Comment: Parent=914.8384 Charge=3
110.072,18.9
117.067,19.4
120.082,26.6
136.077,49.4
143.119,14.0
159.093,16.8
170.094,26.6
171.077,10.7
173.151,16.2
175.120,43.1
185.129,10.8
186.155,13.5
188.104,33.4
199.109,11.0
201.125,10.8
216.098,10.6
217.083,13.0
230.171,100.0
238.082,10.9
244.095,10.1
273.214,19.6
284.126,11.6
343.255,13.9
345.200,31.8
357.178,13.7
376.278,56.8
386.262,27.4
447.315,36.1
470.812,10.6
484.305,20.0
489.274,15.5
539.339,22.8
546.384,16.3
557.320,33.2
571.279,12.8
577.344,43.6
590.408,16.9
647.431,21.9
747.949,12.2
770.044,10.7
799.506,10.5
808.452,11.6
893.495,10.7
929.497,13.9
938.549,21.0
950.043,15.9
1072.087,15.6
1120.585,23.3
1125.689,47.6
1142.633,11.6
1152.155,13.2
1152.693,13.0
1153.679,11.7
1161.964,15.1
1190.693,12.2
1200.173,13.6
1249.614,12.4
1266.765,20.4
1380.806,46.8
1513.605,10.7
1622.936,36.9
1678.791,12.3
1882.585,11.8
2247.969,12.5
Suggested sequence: [+229.1629]-DPK[+229.1629]PAWINLEYLSAEPWVR, confident
PTMs: a TMT 6/10/11-plex tag on the N-terminus and a TMT 6/10/11-plex tag on K3
Chemical formula: C124[13C]8H198N28[15N]2O33
Calculated mass: 2741.4947 Da
Precursor mass error: -0.5 ppm
Explained intensity: 45%
Protein's organism: Cupriavidus necator
Matched peaks: y1 = 175.120; y4 = 557.320; y9 = 1120.585; y10 = 1249.614; b1 = 345.200; b3 = 799.506; b5^2+ = 484.305; b6 = 1153.679; b6^2+ = 577.344; b7 = 1266.765; b8 = 1380.806; b10 = 1622.936; b11^2+ = 893.495; b12^2+ = 950.043; y17-17^2+ = 1142.633; a6 = 1125.689; internal NLE = 357.178; immonium Y = 136.077; immonium W = 159.093; whole tag = 230.171

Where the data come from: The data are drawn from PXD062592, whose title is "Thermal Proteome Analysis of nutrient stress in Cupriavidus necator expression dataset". The sample derives from Cupriavidus necator H16. Experimental condition: strain: H16; material: cells. Proteolysis: trypsin. Analysis was carried out on Q Exactive. Processing: isotope clusters collapsed and converted to charge 1; other peaks left as measured.